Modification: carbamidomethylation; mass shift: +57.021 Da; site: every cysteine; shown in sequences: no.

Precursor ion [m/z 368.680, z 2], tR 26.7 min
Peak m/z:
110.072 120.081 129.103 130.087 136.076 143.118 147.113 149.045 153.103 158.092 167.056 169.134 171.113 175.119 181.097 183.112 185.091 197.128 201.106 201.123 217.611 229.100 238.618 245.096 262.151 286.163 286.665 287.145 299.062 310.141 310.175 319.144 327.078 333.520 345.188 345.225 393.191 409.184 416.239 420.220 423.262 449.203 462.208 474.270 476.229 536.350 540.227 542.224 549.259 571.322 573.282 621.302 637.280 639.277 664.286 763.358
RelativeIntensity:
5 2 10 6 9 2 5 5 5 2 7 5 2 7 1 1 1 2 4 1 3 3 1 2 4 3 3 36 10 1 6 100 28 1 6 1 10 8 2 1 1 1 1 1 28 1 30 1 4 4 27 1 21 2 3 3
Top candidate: VPM(ox)MSR
Estimated probability: 75%
Alternative assignments: VPMM(ox)SR (25%)
Protein: Plasma serine protease inhibitor (SERPINA5, P05154) | Observed mass: 735.345 Da
Fragment assignments for the leading candidate: 319.144 (y5^2); 287.145 (y5-CH4SO^2); 540.227 (y4); 476.229 (y4-CH4SO); 573.282 (y5-CH4SO); 637.280 (y5); 393.191 (y3); 175.119 (y1); 169.134 (a2); 262.151 (y2); 158.092 (y1-NH3); 197.128 (b2); 245.096 (internal-PM(ox)); 310.141 (y5-H2O^2)

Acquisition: The material is from Homo sapiens. The enzyme used for digestion was trypsin. Fragmentation method: HCD.